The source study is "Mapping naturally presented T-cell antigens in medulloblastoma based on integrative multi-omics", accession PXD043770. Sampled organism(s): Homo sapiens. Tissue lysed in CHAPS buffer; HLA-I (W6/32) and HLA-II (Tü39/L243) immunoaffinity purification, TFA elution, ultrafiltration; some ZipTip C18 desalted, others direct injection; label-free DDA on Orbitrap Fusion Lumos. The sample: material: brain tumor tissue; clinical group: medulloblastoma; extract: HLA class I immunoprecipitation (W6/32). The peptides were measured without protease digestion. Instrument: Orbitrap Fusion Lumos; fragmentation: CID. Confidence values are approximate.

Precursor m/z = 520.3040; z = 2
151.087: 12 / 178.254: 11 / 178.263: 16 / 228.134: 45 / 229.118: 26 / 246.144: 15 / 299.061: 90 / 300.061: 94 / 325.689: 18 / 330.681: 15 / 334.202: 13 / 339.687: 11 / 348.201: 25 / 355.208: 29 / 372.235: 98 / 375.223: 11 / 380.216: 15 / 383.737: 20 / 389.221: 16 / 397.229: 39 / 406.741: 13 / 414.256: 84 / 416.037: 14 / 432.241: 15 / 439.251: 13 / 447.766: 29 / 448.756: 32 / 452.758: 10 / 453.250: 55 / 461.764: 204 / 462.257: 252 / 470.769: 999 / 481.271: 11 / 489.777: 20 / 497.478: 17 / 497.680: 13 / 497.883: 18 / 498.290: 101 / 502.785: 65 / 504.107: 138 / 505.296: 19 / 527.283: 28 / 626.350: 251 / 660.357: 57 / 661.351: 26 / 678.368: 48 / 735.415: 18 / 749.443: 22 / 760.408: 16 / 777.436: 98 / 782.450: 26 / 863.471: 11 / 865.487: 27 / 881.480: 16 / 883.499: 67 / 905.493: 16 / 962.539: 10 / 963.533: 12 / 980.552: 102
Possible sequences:
1. RTRPPSVQV (confidence 99%)
Elemental formula: C44H78N16O13; Calculated monoisotopic mass: 1038.5934 Da; Precursor mass error: +0.0 ppm; From protein: HLA class II histocompatibility antigen, DM beta chain (HLA-DMB, P28068); Position in protein: 111-119; Stretches of unproven order: none
Peak labels:
228.134  y2-18
229.118  y2-17
246.144  y2
339.687  b6-17^2
348.201  b6^2
355.208  int TRP
389.221  b7-17^2
397.229  b3-17
414.256  b3
432.241  y4
452.758  b8-18^2
453.250  b8-17^2
461.764  b8^2
626.350  y6
678.368  b6-17
777.436  b7-17
782.450  y7
865.487  y8-18
883.499  y8
905.493  b8-17